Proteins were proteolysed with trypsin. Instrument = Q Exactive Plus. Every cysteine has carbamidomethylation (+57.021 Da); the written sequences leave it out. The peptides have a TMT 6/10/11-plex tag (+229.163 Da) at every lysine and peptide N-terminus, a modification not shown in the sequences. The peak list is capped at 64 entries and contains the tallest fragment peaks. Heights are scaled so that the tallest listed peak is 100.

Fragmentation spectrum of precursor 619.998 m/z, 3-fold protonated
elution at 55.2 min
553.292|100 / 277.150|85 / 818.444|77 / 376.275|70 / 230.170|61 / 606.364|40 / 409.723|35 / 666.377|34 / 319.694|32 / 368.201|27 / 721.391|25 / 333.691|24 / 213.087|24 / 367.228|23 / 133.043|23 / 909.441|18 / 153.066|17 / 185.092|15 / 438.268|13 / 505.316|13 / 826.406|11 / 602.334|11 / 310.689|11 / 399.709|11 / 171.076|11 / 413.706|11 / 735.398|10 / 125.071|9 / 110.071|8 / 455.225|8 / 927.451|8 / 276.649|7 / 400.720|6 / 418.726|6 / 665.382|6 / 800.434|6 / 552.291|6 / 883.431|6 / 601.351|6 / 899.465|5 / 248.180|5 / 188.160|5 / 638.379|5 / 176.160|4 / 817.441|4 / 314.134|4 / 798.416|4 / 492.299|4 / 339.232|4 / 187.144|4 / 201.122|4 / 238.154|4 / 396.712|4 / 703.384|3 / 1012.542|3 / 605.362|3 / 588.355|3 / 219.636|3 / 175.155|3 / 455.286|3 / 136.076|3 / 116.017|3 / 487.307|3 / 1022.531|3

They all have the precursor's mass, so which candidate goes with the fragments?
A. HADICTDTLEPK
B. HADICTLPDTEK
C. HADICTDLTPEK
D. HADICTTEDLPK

Chosen: B (HADICTLPDTEK).

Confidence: 99%
Interpreted peaks:
* 553.292 = b3
* 277.150 = b3++
* 818.444 = y5
* 376.275 = y1
* 230.170 = intact tag
* 606.364 = y3
* 409.723 = y5++
* 666.377 = b4
* 721.391 = y4
* 333.691 = b4++
* 213.087 = int(PD)
* 367.228 = b1
* 133.043 = imm. C(cam)
* 909.441 = b6-H2O
* 185.092 = int(PD-CO)
* 438.268 = b2
* 505.316 = y2
* 826.406 = b5
* 413.706 = b5++
* 110.071 = imm. H
* 455.225 = b6-H2O++
* 927.451 = b6
* 400.720 = y5-H2O++
* 800.434 = y5-H2O
* 899.465 = a6
* 638.379 = a4
* 314.134 = int(PDT)
* 798.416 = a5
* 339.232 = a1
* 703.384 = y4-H2O
* 588.355 = y3-H2O
* 219.636 = b2++
* 487.307 = y2-H2O
* 1022.531 = b7-H2O